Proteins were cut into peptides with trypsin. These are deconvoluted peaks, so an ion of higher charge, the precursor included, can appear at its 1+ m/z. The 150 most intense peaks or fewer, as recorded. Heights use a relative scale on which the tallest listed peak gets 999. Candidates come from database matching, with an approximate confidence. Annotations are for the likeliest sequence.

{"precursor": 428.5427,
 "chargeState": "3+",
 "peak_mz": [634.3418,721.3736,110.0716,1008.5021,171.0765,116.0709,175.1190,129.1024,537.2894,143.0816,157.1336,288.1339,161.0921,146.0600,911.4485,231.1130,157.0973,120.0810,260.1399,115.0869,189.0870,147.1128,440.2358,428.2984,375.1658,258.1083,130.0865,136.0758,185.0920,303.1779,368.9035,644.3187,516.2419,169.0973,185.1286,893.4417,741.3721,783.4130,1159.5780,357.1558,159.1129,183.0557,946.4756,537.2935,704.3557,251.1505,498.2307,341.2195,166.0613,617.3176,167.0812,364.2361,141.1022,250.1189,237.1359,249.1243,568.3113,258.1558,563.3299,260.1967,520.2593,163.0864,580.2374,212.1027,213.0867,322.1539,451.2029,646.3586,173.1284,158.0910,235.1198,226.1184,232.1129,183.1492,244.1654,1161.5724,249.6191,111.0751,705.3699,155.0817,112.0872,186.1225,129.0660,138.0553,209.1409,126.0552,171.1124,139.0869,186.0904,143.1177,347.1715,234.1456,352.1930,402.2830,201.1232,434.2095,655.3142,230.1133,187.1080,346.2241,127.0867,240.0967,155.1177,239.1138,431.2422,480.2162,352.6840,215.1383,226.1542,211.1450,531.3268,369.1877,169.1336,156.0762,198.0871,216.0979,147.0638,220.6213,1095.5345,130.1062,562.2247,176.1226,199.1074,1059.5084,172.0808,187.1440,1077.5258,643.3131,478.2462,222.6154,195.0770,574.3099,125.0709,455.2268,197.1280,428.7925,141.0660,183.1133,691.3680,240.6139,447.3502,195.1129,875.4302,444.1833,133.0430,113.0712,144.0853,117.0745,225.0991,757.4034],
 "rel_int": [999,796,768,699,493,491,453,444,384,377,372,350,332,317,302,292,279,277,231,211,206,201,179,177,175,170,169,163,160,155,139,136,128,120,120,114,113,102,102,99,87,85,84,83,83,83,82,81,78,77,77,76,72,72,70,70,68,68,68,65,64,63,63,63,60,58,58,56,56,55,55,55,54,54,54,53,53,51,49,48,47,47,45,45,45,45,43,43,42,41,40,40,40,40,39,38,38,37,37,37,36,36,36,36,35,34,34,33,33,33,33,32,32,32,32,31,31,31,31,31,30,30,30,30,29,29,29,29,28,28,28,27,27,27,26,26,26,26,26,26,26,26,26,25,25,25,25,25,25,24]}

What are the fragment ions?
- 175.12: y1
- 303.18: y2
- 440.24: y3
- 220.62: y3^2
- 537.29: y4
- 634.34: y5
- 721.37: y6
- 911.45: y7
- 1008.50: y8
- 1095.53: y9
- 189.09: b2
- 158.09: y1-17
- 520.26: y4-17
- 617.32: y5-17
- 893.44: y7-18
- 1077.53: y9-18
- 171.08: b2-18
- 258.11: b3-18
- 161.09: a2
- 157.10: int(SP-28)
- 167.08: int(SP-18)
- 185.09: int(SP)
- 195.11: int(PP)
- 235.12: int(PH)
- 260.14: int(PW(+3.99)-28)
- 288.13: int(PW(+3.99))
- 357.16: int(SPW(+3.99)-18)
- 375.17: int(SPW(+3.99))
- 110.07: imm(H)
- 112.09: imm(R-17)
- 111.08: imm(H)+i
- 172.08: b2-18+i
- 176.12: y1+i

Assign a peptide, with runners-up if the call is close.
STSPW(+3.99)SPPHQR - 0.90